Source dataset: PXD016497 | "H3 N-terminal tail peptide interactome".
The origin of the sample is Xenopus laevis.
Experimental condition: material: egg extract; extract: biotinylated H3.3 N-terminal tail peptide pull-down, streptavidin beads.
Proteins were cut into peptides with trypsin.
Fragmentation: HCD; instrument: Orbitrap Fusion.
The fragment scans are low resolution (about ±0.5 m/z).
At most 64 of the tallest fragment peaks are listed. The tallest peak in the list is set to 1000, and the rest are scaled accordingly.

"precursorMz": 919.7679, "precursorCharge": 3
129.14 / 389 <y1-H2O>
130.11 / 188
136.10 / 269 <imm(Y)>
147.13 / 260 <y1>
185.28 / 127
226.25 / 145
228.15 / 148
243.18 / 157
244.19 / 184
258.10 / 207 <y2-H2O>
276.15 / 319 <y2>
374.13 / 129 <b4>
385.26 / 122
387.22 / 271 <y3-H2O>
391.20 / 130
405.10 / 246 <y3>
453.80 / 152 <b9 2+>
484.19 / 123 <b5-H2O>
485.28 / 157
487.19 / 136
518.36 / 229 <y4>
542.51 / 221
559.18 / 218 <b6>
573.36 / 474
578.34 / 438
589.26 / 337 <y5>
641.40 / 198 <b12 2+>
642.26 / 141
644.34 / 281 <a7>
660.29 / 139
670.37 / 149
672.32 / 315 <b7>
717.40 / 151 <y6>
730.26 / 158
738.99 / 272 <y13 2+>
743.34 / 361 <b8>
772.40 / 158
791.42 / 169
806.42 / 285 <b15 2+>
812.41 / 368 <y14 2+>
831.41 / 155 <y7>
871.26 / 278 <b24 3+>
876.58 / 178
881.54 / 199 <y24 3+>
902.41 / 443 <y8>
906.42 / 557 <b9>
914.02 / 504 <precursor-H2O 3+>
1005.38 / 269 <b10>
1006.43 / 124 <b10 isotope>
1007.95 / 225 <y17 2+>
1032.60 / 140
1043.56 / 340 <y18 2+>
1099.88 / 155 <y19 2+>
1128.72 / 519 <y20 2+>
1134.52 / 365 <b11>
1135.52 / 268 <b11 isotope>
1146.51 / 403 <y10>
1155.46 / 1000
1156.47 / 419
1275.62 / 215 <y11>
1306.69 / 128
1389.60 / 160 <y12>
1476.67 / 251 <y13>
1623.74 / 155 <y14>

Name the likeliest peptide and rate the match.
DGSNKGIAYVEFSNEDEANKALEEK (prob. 99%)

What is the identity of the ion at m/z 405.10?
At m/z 405.10 the ion is y3, which denotes the last 3 residues (EEK), charge 1+.

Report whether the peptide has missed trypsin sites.
Missed cleavage count: 2; located after K5 and K20.

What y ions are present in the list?
y1, y2, y3, y4, y5, y6, y7, y8, y10, y11, y12, y13, y14, y17, y18, y19, y20 and y24.

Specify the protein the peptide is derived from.
Nucleolin (ncl, P20397), residues 358 to 382 (other genes whose proteins hold it: 1).